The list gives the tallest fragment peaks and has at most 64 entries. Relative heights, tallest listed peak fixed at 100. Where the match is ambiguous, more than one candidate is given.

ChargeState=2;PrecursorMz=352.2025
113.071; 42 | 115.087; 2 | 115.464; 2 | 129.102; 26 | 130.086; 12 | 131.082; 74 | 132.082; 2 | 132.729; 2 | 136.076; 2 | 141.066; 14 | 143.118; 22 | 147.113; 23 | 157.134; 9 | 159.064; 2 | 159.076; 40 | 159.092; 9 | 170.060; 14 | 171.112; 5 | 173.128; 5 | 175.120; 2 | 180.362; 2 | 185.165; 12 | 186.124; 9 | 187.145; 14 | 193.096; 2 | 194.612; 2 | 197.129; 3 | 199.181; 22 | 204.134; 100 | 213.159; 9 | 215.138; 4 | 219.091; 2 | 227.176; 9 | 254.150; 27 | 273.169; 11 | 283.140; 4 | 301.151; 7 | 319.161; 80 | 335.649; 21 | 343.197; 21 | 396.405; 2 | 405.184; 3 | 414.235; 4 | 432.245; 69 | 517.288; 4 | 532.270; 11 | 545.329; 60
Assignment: GTLIDGK, very strong, 98%
PTMs: none
Calculated mass: 702.3912 Da
Precursor mass error: -1.1 ppm
Cleavages seen: 5 of 6
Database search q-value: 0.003
Matched peaks: 129.102 [y1-H2O] | 130.086 [y1-NH3] | 131.082 [a2] | 141.066 [b2-H2O] | 147.113 [y1] | 159.076 [b2] | 186.124 [y2-H2O] | 187.145 [internal-TL-CO] | 197.129 [internal-TL-H2O] | 199.181 [internal-LI-CO] | 204.134 [y2] | 215.138 [internal-TL] | 227.176 [internal-LI] | 254.150 [b3-H2O] | 273.169 [y5²⁺] | 301.151 [y3-H2O] | 319.161 [y3] | 343.197 [precursor-H2O²⁺] | 414.235 [y4-H2O] | 432.245 [y4] | 545.329 [y5]

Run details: Protein digestion was performed with trypsin. The peptides were measured on Q Exactive.